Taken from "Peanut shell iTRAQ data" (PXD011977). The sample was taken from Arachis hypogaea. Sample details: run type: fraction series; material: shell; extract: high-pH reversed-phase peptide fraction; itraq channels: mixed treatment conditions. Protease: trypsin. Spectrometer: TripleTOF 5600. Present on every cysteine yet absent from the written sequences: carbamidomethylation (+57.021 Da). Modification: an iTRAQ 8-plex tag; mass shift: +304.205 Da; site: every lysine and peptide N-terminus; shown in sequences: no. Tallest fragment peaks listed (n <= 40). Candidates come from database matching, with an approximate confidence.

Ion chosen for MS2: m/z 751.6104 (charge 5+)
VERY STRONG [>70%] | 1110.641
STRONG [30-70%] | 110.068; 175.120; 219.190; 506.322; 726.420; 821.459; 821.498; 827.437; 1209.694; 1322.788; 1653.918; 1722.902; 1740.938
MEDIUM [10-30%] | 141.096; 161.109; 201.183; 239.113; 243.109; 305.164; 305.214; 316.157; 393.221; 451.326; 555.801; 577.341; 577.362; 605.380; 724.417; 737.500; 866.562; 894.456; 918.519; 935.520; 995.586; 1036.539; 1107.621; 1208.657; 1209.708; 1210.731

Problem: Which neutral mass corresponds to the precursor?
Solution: First m/z − 1.00728, then × 5: 3753.016 Da.

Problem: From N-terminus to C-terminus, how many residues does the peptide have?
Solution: The peptide is 29 residues long.

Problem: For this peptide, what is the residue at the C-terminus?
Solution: Arginine, R.

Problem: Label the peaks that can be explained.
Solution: y1 175.120 | y3 393.221 | y5 577.341 | y6 724.417 | y7 821.459 | y8 935.520 | y9 1036.539 | y11 1208.657 | y17^2 894.456 | b1 737.500 | b2 866.562 | b3 995.586 | b4 1110.641 | b5 1209.694 | b6 1322.788 | b7^2 726.420 | b9^2 827.437 | b10 1740.938 | y2-17 305.164 | b10-18 1722.902 | int. TH 239.113 | int. GQG 243.109 | tag ion 305.214

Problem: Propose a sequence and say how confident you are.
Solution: KEEDVIESDSLIGQGVTHTATNPFALAFR 0.99

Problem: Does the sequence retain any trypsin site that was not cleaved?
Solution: Uncut after K1; total 1.

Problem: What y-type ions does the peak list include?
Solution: y1, y3, y5, y6, y7, y8, y9, y11 and y17.